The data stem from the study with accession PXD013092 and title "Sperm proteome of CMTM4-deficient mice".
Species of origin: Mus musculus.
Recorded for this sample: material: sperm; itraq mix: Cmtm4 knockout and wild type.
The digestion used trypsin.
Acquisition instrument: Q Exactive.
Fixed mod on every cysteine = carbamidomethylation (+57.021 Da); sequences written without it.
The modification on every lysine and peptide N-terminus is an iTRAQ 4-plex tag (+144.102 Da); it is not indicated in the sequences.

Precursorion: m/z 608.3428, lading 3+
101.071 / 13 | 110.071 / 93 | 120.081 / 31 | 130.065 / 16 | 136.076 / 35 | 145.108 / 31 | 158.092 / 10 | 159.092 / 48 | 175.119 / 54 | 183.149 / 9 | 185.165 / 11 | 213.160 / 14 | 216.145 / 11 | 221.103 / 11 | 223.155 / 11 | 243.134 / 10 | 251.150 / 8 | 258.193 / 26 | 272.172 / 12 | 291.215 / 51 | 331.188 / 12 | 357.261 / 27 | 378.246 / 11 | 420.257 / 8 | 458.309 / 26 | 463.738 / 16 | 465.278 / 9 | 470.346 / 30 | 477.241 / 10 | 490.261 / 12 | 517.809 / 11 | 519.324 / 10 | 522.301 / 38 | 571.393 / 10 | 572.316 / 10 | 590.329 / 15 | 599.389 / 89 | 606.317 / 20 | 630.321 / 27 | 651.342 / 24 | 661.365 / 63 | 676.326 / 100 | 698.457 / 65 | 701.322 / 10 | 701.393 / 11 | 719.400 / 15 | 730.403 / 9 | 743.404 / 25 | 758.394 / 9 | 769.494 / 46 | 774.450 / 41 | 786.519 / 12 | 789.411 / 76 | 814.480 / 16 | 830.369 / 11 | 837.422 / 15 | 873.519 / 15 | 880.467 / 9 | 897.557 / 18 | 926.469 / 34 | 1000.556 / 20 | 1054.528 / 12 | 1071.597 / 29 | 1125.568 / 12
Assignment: GSTSIALVLWEGSSK
Certainty: firm
Mods: only the fixed ones; Calculated monoisotopic mass: 1822.0080 Da; Source protein: Cation channel sperm-associated auxiliary subunit beta (Catsperb, A2RTF1); Protein's organism: Mus musculus; Precursor neutral mass: 1822.007 Da; Residues the ladder does not order: G1-S4
Ions assigned:
- intact tag, 145.11
- imm. W, 159.09
- y1+, 291.22
- y2+, 378.25
- y3+, 465.28
- b4+, 477.24
- y4+, 522.30
- b5-H2O+, 572.32
- b5+, 590.33
- y5+, 651.34
- b6+, 661.37
- b7+, 774.45
- y6+, 837.42
- b8+, 873.52